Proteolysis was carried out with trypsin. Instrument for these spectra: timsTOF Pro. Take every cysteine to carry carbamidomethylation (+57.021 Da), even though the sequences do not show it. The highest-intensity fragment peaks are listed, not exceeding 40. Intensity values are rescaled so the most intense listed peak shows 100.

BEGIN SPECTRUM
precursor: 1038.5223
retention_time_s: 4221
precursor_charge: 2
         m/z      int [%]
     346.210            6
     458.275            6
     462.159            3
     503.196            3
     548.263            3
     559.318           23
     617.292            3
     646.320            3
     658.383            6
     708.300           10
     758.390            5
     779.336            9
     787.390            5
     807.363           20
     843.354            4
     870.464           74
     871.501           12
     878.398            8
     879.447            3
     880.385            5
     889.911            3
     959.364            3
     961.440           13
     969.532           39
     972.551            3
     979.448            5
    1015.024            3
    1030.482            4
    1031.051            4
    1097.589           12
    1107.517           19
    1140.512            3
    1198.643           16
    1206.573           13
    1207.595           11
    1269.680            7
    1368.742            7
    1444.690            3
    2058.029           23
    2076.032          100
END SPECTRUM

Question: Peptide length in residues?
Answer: 19 amino acid residues.

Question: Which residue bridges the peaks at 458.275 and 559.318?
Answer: For a gap of 101.043, the match is threonine (T), with residue mass 101.048.

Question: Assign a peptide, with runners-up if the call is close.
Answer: VFVDSCVATQVPDVTSVPR
Confidence in the match: 0.99

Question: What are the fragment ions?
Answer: b3 = 346.210, y4 = 458.275, b5 = 548.263, y5 = 559.318, y6 = 658.383, b6 = 708.300, b7 = 807.363, y8 = 870.464, b8 = 878.398, b9-H2O = 961.440, y9 = 969.532, b9 = 979.448, y10 = 1097.589, b10 = 1107.517, y11 = 1198.643, b11 = 1206.573, y12 = 1269.680, y13 = 1368.742, precursor = 2076.032